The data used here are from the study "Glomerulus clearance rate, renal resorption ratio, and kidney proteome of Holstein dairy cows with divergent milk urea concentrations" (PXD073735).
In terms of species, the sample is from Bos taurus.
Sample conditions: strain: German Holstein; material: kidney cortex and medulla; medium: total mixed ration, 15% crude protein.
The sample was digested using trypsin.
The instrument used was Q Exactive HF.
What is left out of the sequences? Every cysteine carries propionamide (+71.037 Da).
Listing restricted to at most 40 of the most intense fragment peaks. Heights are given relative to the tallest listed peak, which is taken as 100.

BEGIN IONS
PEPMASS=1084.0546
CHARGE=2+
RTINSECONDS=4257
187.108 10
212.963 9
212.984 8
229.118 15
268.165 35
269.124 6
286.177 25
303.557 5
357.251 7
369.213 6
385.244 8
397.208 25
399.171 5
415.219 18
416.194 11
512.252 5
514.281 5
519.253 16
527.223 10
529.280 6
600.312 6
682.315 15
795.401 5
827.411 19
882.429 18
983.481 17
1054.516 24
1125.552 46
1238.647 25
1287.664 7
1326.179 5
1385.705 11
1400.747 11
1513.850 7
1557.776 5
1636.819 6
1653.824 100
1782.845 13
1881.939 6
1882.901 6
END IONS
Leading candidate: VSVVEPGNFIAATSLYGGTER
Probability: 0.99
Modified residues: none
Molecular formula: C96H151N25O32
Precursor error: -0.5 ppm
Backbone bonds with an ion: 13 of 20
Protein: D-beta-hydroxybutyrate dehydrogenase, mitochondrial (BDH1, Q02337)
Neutral mass: 2166.095 Da
Order taken from the database: V1-S2, P6-N8, G17-R21
What each peak is: y5+ = 519.253; y6+ = 682.315; y7+ = 795.401; y8+ = 882.429; y9+ = 983.481; y10+ = 1054.516; y11+ = 1125.552; y12+ = 1238.647; y13+ = 1385.705; y16+ = 1653.824; y16++ = 827.411; y18+ = 1881.939; b2+ = 187.108; b3+ = 286.177; b4+ = 385.244; b5+ = 514.281; b3-H2O+ = 268.165; a4+ = 357.251; internal VE = 229.118; internal PGN = 269.124; internal SVVE = 415.219; internal PGNF = 416.194; internal PGNFI = 529.280; internal PGNFIA = 600.312